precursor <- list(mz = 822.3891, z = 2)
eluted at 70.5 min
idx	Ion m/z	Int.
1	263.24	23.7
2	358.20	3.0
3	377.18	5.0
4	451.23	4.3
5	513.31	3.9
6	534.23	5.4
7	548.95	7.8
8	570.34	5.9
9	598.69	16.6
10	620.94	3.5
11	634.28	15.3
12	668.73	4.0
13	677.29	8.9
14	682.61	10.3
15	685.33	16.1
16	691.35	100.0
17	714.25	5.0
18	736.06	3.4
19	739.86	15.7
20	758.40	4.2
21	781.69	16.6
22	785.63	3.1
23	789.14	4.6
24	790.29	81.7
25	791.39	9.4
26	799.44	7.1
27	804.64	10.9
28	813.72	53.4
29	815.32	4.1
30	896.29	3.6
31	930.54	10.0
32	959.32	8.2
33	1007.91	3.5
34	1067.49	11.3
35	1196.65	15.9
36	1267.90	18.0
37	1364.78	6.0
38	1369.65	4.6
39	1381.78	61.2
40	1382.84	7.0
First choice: (+229.16)-QLVDNMHEANPM(+15.99), 0.99
Chemical formula: C65[13C]4H111N18[15N]O23S2
Calculated monoisotopic mass: 1642.7646 Da
Precursor error: -0.6 ppm
Bond coverage: 10 of 11
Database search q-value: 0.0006
Neutral mass: 1642.764 Da
Cleavage: one end was not made by the enzyme
Matched peaks: y2 263.24, y3 377.18, y6 714.25, y8 959.32, b1 358.20, b3 570.34, b4 685.33, b5 799.44, b6 930.54, b7 1067.49, b8 1196.65, b8^2 598.69, b9 1267.90, b9^2 634.28, b10 1381.78, b10^2 691.35, b11^2 739.86, b5-H2O 781.69, b10-NH3 1364.78, precursor-H2O^2 813.72, b10 isotope 1382.84

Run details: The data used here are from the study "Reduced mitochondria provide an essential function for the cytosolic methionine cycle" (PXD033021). The sample analysed here came from Paratrimastix pyriformis. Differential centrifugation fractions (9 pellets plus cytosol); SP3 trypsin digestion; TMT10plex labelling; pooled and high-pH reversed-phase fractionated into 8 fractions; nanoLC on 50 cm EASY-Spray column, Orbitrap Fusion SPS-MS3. Sample conditions: material: cells; tmt channels: differential centrifugation subcellular fractions (LOPIT). Protease: trypsin. Instrument = Orbitrap Fusion; fragmentation = CID. Fragment tolerance: 0.5 m/z.